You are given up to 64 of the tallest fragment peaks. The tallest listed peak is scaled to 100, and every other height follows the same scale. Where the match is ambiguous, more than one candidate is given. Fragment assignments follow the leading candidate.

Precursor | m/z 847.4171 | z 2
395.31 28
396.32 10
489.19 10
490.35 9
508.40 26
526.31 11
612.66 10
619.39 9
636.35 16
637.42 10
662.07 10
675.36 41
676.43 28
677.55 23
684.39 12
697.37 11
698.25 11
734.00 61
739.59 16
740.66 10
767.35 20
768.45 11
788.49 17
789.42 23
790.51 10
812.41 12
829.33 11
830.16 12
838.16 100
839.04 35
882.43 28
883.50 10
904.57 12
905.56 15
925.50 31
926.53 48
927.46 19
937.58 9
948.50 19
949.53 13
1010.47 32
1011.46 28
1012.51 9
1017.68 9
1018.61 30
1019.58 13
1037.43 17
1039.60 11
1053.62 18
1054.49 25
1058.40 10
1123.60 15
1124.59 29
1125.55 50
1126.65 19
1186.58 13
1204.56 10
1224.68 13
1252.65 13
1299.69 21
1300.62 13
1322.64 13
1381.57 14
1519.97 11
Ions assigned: 395.31 is y3, 396.32 is y3 13C, 508.40 is y4, 636.35 is y5, 684.39 is b6, 767.35 is y6, 768.45 is y6 13C, 812.41 is b7, 838.16 is precursor-H2O++, 882.43 is y7, 883.50 is y7 13C, 1010.47 is y8, 1058.40 is b9, 1123.60 is y9, 1186.58 is b10, 1252.65 is y10, 1299.69 is b11, 1300.62 is b11 13C, 1381.57 is y11
Potential peptides:
#1 VNVEEIQDMQIGYR (99%)
Chemical formula: C72H116N20O25S | Calculated mass: 1692.8141 Da | Error: +3.3 ppm | Residues whose order the peaks leave open: V1-V3, G12-R14

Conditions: The study's record names Bathymodiolus thermophilus and Bathymodiolus azoricus. The sample: material: gill tissue. Digestion: trypsin. Low-resolution MS/MS; allow 0.5 m/z on fragment masses.